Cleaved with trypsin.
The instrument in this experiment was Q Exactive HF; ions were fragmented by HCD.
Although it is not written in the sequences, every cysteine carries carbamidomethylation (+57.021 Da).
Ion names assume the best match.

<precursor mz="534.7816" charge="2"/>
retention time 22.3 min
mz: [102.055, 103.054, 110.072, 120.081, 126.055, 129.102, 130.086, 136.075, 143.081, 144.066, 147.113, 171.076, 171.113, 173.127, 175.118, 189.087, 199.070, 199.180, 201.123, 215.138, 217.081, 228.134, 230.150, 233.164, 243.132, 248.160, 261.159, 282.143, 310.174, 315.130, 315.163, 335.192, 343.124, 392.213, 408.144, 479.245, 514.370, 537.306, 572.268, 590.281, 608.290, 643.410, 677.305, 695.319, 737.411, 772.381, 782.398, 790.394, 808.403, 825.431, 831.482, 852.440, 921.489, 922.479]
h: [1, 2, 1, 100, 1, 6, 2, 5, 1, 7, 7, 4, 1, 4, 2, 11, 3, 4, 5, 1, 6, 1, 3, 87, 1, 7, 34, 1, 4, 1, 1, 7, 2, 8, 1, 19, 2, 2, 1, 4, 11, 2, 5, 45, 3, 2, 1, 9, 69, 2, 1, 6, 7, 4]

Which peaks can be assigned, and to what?
y1 +K	147.113
y2 +T	248.160
y3 +S	335.192
y4 +G	392.213
y5 +S	479.245
y6 +E	608.290
y7 +S	695.319
y8 +L	808.403
y9 +L	921.489
b2 +FL	261.159
y1-H2O	129.102
y1-NH3	130.086
y2-H2O	230.150
y6-H2O	590.281
y7-H2O	677.305
y8-H2O	790.394
a2	233.164
int. ST-H2O	171.076
int. LS-CO	173.127
int. ST	189.087
int. SE-H2O	199.070
int. LS	201.123
int. SE	217.081
imm E	102.055
imm F	120.081

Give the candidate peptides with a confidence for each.
1. FLLSESGSTK: 99%

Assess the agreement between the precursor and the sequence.
The m/z should be 534.7822 in theory, so the error is -1.2 ppm.

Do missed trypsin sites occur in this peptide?
None.